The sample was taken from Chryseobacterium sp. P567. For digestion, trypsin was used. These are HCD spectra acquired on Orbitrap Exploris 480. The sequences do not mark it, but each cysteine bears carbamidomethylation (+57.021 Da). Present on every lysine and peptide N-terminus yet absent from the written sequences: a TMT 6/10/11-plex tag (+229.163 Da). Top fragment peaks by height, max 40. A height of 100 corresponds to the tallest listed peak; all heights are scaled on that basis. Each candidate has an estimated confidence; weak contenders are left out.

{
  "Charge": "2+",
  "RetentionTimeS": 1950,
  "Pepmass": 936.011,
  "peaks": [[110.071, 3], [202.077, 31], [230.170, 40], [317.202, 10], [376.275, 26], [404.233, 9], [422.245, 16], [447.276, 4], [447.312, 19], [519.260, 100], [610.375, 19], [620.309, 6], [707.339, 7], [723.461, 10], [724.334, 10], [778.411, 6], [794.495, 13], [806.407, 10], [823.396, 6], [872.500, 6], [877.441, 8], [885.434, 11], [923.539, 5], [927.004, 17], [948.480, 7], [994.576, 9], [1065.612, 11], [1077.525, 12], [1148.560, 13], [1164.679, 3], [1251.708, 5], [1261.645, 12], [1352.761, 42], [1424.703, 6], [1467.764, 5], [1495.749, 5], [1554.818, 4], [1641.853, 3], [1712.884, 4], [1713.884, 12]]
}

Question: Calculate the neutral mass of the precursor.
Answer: It comes to 1870.007 Da, via (m/z − 1.00728) × 2.

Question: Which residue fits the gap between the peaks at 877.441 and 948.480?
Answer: For a gap of 71.039, the match is alanine (A), with residue mass 71.037.

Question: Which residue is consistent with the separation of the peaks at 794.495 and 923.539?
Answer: The step is 129.044; glutamate (E) has residue mass 129.043 and matches it.

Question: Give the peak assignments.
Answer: 376.275 [y1] | 447.312 [y2] | 610.375 [y3] | 723.461 [y4] | 794.495 [y5] | 923.539 [y6] | 994.576 [y7] | 1065.612 [y8] | 1164.679 [y9] | 1251.708 [y10] | 1352.761 [y11] | 1554.818 [y13] | 317.202 [b1] | 404.233 [b2] | 519.260 [b3] | 620.309 [b4] | 707.339 [b5] | 806.407 [b6] | 877.441 [b7] | 948.480 [b8] | 1077.525 [b9] | 1148.560 [b10] | 1261.645 [b11] | 1424.703 [b12] | 1495.749 [b13] | 778.411 [a6] | 927.004 [prec-H2O++] | 230.170 [intact tag]

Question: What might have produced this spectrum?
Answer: SSN[+0.9840]TSVAAEALYAK
Probability correct: 0.99
Other contenders: none close

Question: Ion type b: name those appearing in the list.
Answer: b1, b2, b3, b4, b5, b6, b7, b8, b9, b10, b11, b12 and b13.

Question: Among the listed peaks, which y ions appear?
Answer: y1, y2, y3, y4, y5, y6, y7, y8, y9, y10, y11 and y13.